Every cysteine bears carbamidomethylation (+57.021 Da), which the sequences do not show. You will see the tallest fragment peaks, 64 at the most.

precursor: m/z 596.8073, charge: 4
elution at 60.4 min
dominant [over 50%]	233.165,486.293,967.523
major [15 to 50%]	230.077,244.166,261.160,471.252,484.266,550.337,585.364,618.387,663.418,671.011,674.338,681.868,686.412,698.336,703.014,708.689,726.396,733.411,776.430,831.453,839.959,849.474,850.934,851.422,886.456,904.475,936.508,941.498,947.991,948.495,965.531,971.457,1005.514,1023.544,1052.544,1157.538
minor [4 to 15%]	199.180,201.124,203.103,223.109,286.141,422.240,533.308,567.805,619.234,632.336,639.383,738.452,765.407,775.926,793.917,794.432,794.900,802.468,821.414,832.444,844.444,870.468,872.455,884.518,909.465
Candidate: FLNDSEQVARAWPHDTIGSLK
How sure: 99%
Modifications: none
Chemical formula: C106H162N30O33
Precursor mass error: +3.4 ppm
Matched intensity: 38%
Backbone bonds with an ion: 11 of 20
Protein match: Transmembrane and ubiquitin-like domain-containing protein 1 (TMUB1, Q9BVT8)
Location: 109-129
Species: Homo sapiens
Neutral mass: 2383.200 Da
Residues whose order the peaks leave open: F1-L2, A9-W12, T16-K21
Fragment assignments: y6 618.387; y7 733.411; y8 870.468; y9 967.523; y9^2 484.266; y13^2 726.396; y14^2 775.926; y15^2 839.959; y16^2 904.475; y17^2 947.991; y17^3 632.336; y18^2 1005.514; y19^3 708.689; b2 261.160; y12-18^2 681.868; y15-17^2 831.453; a2 233.165; y14^2 isotope 776.430; y17^2 isotope 948.495

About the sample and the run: The sample was taken from Homo sapiens. Sample conditions: strain: U2OS; treatment: hydroxyurea; time: 24 h; extract: His10-SUMO-2 conjugate purification (denaturing). enzyme=trypsin. The spectra were recorded with HCD fragmentation.